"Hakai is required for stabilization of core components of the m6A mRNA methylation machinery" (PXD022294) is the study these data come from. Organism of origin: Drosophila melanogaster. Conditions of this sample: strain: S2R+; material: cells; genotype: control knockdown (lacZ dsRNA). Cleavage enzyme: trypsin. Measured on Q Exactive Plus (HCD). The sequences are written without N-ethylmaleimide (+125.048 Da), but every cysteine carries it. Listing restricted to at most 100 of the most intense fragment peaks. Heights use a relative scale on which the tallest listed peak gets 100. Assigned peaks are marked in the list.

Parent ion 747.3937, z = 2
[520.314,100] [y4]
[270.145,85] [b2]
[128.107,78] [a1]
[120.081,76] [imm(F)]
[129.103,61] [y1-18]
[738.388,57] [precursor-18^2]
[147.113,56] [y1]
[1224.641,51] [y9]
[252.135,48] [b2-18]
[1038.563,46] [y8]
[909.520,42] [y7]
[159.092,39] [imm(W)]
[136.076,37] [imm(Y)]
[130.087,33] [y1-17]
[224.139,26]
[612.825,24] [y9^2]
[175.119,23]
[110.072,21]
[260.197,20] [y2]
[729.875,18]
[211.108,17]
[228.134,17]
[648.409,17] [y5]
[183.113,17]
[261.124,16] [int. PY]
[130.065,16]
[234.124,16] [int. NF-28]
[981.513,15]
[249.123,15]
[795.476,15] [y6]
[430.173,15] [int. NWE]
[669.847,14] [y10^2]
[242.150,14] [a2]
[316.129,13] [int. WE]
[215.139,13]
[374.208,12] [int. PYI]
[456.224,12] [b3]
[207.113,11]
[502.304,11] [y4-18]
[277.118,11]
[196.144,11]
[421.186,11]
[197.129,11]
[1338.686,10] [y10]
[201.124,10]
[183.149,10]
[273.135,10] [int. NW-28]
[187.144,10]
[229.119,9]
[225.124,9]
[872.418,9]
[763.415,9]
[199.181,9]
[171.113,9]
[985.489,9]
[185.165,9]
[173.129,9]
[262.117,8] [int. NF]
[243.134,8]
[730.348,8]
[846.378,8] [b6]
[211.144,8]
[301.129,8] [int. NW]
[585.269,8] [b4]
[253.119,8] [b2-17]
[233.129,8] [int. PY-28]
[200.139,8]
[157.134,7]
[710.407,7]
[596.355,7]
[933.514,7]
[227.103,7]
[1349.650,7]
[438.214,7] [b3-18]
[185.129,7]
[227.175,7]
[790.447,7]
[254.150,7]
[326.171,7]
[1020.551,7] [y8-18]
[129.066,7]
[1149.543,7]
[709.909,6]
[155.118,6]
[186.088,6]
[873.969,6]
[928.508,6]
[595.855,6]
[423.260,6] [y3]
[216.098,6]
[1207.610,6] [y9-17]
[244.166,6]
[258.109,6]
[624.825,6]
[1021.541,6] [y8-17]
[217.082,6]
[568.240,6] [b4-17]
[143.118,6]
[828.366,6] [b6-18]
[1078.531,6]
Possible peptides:
#1 [Acetyl]-LNWENFKPYIK - 0.75